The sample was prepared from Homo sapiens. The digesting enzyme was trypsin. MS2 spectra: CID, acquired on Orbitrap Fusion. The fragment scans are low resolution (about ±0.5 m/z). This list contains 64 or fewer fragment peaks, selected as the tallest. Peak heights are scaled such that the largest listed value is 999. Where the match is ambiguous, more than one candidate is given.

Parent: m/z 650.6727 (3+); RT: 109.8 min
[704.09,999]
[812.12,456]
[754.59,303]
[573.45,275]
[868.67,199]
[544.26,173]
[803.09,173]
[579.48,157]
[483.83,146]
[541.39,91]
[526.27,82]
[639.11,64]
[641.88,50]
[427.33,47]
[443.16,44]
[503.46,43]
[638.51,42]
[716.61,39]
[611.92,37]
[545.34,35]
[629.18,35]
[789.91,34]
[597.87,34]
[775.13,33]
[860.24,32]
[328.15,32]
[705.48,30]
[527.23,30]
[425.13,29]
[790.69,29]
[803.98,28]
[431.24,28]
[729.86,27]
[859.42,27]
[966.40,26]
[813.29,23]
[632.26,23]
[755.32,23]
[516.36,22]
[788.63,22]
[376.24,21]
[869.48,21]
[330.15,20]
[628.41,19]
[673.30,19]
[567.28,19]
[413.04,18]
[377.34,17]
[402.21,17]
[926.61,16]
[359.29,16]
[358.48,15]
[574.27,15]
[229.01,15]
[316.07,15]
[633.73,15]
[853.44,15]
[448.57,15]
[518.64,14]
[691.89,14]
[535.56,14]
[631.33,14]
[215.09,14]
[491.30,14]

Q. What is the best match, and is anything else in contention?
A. VDIDTPDIDIHGPEGK(+229.16)
Probability: 99%

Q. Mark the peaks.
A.
| m/z | ion |
|---|---|
| 376.24 | y1 |
| 716.61 | y5 |
| 541.39 | y8++ |
| 597.87 | y9++ |
| 704.09 | y11++ |
| 754.59 | y12++ |
| 812.12 | y13++ |
| 868.67 | y14++ |
| 579.48 | y14+++ |
| 328.15 | b3 |
| 443.16 | b4 |
| 544.26 | b5 |
| 803.09 | y13-H2O++ |
| 573.45 | y14-H2O+++ |
| 425.13 | b4-H2O |
| 526.27 | b5-H2O |
| 483.83 | b9-H2O++ or y7++ |
| 527.23 | b5-H2O iso1 |

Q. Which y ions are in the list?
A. y1, y5, y8, y9, y11, y12, y13 and y14.